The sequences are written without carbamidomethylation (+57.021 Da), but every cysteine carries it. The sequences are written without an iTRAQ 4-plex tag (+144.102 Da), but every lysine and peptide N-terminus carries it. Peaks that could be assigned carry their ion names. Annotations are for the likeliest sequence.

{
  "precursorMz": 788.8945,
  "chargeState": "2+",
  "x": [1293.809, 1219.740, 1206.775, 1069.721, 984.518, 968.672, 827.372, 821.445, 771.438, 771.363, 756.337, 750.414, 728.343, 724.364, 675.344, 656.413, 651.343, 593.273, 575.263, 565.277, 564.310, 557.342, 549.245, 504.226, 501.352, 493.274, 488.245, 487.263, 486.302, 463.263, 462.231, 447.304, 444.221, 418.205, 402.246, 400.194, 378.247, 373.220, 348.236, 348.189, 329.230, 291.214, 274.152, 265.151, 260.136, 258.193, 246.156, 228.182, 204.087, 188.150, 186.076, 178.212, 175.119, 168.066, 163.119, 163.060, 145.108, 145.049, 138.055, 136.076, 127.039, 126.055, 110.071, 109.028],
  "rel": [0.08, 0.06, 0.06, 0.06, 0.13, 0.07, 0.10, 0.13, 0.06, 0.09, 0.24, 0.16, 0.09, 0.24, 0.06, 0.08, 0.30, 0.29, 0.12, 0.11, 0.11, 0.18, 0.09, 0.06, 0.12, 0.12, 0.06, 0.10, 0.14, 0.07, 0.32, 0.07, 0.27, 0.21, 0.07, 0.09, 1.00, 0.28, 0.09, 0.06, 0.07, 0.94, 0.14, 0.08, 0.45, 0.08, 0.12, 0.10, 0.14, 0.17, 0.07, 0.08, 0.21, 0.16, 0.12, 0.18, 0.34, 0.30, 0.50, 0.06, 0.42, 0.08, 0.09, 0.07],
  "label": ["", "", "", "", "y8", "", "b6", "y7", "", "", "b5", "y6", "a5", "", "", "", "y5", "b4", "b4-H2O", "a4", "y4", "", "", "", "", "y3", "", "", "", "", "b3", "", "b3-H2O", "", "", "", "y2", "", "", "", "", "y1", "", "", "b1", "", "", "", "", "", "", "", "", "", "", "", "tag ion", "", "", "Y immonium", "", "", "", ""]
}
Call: DTTMYAVSADSK (confidence 0.99)
Modified residues: only the fixed ones | Theoretical neutral mass: 1575.7694 Da | Matched intensity: 48% | Cleavages seen: 10 of 11 | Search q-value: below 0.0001 | Measured neutral mass: 1575.774 Da | Residues the ladder does not order: none

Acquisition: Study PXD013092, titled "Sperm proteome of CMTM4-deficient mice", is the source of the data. The sample comes from Mus musculus. The sample: material: sperm; itraq mix: Cmtm4 knockout and wild type. Cleavage enzyme: trypsin. MS instrument: Q Exactive.